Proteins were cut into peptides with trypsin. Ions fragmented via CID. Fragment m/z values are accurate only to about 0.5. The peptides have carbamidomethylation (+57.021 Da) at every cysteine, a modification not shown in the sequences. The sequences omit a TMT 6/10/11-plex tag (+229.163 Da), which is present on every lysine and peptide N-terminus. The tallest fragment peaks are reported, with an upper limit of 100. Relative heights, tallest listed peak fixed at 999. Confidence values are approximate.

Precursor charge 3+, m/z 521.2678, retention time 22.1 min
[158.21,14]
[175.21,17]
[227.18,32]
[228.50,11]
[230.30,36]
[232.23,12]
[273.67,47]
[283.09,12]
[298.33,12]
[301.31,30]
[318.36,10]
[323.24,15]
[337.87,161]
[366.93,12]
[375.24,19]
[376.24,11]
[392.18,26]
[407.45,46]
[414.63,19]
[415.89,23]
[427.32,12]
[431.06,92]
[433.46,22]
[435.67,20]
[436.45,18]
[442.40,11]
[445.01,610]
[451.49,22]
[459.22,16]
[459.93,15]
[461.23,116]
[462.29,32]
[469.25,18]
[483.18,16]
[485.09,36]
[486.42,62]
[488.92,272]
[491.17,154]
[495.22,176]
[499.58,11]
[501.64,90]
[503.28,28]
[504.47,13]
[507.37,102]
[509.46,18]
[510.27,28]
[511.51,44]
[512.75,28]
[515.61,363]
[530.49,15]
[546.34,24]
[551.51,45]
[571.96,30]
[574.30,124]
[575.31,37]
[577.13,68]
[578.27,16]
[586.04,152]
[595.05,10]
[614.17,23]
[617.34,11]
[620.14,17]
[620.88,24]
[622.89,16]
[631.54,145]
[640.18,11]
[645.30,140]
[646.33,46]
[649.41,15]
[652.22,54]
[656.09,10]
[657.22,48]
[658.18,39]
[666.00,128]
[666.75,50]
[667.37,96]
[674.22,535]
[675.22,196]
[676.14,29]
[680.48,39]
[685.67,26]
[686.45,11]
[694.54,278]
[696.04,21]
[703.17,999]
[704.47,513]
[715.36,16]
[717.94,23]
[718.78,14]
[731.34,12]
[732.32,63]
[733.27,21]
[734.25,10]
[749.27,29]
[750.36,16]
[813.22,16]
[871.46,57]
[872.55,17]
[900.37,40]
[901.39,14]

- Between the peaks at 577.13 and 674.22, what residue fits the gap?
  The match is proline (P): gap 97.09, residue mass 97.05.

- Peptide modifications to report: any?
  Modifications to report: none.

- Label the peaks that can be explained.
  445.01 [b6++], 674.22 [y6], 694.54 [b11++], 675.22 [y6 isotope], 495.22 [y9++], 337.87 [y6++], 586.04 [b9++], 631.54 [y11++], 645.30 [b4], 666.00 [b10++], 574.30 [b3], 461.23 [b2], 577.13 [y5], 732.32 [b5], 871.46 [b6-NH3], 646.33 [b4 isotope], 900.37 [y8-NH3], 575.31 [b3 isotope], 462.29 [b2 isotope], 392.18 [y3], 546.34 [a3], 733.27 [b5 isotope], 872.55 [b6-NH3 isotope], 578.27 [y5 isotope], 901.39 [y8-NH3 isotope]

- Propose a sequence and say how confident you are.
  ACIASRPGQCGR
Certainty: secure
Also possible: none found